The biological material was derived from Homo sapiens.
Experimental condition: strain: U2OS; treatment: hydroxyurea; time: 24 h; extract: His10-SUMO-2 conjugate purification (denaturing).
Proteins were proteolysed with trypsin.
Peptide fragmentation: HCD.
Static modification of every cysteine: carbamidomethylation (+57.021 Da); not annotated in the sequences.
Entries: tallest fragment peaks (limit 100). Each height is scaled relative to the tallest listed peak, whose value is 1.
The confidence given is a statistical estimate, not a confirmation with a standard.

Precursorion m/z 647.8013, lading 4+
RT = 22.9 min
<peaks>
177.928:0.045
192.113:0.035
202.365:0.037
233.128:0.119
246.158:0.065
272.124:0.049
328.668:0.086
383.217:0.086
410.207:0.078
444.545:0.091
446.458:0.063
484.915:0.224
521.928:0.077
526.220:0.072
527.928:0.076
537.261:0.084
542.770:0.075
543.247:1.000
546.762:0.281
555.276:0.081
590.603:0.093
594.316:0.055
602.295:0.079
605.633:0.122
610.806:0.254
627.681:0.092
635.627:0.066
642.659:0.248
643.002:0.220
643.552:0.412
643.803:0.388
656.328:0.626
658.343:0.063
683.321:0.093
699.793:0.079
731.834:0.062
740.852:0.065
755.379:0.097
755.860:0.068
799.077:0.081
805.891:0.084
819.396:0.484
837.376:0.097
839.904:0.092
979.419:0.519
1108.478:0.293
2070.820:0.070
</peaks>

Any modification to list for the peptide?
Nope.

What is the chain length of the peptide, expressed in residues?
20 residues.

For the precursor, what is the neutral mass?
Taking the proton mass 1.00728 off the m/z and then multiplying by 4 gives 2587.176 Da.

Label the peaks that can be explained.
246.158 -> y_2 +AR, 383.217 -> y_3 +H, 192.113 -> y_3^2, 543.247 -> y_4 +C, 272.124 -> y_4^2, 656.328 -> y_5 +I, 328.668 -> y_5^2, 819.396 -> y_6 +Y, 979.419 -> y_7 +C, 1108.478 -> y_8 +E, 410.207 -> b_6^2, 546.762 -> b_9^2 +SGE, 610.806 -> b_10^2 +K, 740.852 -> b_12^2 +PY, 537.261 -> b_13^3 +E, 590.603 -> b_14^3 +C, 526.220 -> y_4-NH3, 602.295 -> b_10-NH3^2, 643.552 -> precursor-NH3^4, 643.803 -> precursor-NH3^4 isotope

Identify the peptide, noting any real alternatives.
RHMRTHSGEKPYECYICHAR, probability 99%